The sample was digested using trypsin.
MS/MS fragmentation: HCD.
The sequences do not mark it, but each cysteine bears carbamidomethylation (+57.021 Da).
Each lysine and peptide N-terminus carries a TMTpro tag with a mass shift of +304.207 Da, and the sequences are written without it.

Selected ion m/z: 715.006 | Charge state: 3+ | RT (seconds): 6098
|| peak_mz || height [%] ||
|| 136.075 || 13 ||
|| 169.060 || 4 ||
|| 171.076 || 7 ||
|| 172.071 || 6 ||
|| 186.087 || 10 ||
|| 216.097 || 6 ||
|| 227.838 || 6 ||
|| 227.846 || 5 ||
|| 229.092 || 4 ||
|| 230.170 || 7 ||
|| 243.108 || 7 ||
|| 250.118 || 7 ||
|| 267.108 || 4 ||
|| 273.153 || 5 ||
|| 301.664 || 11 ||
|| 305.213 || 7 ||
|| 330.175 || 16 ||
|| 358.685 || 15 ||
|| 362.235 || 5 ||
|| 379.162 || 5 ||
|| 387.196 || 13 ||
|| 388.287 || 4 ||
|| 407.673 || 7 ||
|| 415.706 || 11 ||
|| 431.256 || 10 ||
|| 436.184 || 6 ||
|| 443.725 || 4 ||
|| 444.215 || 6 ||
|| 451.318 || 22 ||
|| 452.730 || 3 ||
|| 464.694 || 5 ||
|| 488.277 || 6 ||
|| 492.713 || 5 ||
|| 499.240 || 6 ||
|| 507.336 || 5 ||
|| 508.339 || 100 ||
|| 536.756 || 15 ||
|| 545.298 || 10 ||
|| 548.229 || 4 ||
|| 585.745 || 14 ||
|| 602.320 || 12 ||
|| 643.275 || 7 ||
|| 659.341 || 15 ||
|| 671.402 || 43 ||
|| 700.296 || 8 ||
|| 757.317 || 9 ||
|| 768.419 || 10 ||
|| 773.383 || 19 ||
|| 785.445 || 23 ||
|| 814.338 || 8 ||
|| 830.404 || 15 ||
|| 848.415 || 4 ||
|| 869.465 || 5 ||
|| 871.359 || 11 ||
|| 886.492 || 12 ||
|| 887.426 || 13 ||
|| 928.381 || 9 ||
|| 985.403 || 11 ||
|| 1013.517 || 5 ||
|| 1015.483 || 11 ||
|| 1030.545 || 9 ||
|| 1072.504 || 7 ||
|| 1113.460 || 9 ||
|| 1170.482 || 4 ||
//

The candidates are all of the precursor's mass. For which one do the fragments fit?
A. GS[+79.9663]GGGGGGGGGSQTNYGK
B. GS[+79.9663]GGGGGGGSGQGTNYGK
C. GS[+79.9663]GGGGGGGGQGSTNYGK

C = GS[+79.9663]GGGGGGGGQGSTNYGK. b and y ions with a match: 13 for A, 12 for B and 16 for C.

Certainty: confident, 99%
Marked peaks:
* 136.075 = immonium Y
* 172.071 = internal GGG
* 186.087 = internal GQ
* 216.097 = internal TN
* 229.092 = internal GGGG
* 243.108 = internal GGQ
* 305.213 = whole tag
* 362.235 = b1
* 379.162 = internal TNY
* 431.256 = b2-H3PO4
* 436.184 = internal TNYG
* 451.318 = y1
* 488.277 = b3-H3PO4
* 508.339 = y2
* 545.298 = b4-H3PO4
* 602.320 = b5-H3PO4
* 643.275 = b4
* 659.341 = b6-H3PO4
* 671.402 = y3
* 700.296 = b5
* 757.317 = b6
* 768.419 = y4-NH3
* 773.383 = b8-H3PO4
* 785.445 = y4
* 814.338 = b7
* 830.404 = b9-H3PO4
* 869.465 = y5-NH3
* 871.359 = b8
* 886.492 = y5
* 887.426 = b10-H3PO4
* 928.381 = b9
* 985.403 = b10
* 1013.517 = y7-NH3
* 1015.483 = b11-H3PO4
* 1030.545 = y7
* 1072.504 = b12-H3PO4
* 1113.460 = b11
* 1170.482 = b12